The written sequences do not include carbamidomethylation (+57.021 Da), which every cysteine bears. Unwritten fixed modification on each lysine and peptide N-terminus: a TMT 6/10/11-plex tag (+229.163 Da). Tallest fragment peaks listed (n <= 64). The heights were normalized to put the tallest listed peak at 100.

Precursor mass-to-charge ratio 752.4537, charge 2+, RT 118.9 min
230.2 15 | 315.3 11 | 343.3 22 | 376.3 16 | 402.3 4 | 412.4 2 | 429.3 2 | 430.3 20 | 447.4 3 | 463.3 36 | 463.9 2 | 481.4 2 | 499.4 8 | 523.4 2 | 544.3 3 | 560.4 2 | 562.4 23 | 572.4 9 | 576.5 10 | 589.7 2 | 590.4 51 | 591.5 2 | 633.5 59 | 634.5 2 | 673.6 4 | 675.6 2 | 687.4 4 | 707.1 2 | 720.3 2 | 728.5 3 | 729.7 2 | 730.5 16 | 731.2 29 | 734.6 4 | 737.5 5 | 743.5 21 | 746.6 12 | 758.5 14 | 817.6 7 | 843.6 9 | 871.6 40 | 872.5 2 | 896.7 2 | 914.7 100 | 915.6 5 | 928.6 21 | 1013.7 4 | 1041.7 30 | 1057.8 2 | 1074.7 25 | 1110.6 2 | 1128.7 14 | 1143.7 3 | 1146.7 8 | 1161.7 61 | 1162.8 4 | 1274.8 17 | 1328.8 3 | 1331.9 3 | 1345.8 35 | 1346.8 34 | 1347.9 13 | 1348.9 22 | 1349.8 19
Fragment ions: 376.3 is y1 | 463.3 is y2 | 576.5 is y3 | 633.5 is y4 | 746.6 is y5 | 817.6 is y6 | 914.7 is y7 | 1074.7 is y8 | 1161.7 is y9 | 343.3 is b1 | 430.3 is b2 | 590.4 is b3 | 687.4 is b4 | 758.5 is b5 | 871.6 is b6 | 928.6 is b7 | 1041.7 is b8 | 1128.7 is b9 | 728.5 is y5-H2O | 896.7 is y7-H2O | 1143.7 is y9-H2O | 412.4 is b2-H2O | 572.4 is b3-H2O | 1110.6 is b9-H2O | 315.3 is a1 | 402.3 is a2 | 562.4 is a3 | 730.5 is a5 | 843.6 is a6 | 1013.7 is a8 | 743.5 is precursor-H2O(2+) | 591.5 is b3+i | 634.5 is y4+i | 872.5 is b6+i | 915.6 is y7+i | 1162.8 is y9+i
Peptide: LSCPALGISK
P(correct): 0.99
Modified residues: only the fixed ones
Molecular formula: C61[13C]8H120N14[15N]2O18S
Calculated monoisotopic mass: 1502.8896 Da
Source protein: Histone-lysine N-methyltransferase SUV39H1 (SUV39H1, O43463)
Protein positions: 28-37
Species: Homo sapiens
Precursor neutral mass: 1502.893 Da
Residues the ladder does not order: none

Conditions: Species of origin: Homo sapiens. Sample details: run type: fraction series; strain: Jurkat; material: cells; health: T-cell acute lymphoblastic leukemia cell line; time: 4 hours; tmt channels: vehicle (DMSO) x3, ALV1 1 µM, ALV2 1 µM; fraction: 19. Protease: trypsin. Mass spectrometer: Orbitrap Fusion Lumos. Fragmentation method: CID. Low-resolution MS/MS; allow 0.5 m/z on fragment masses.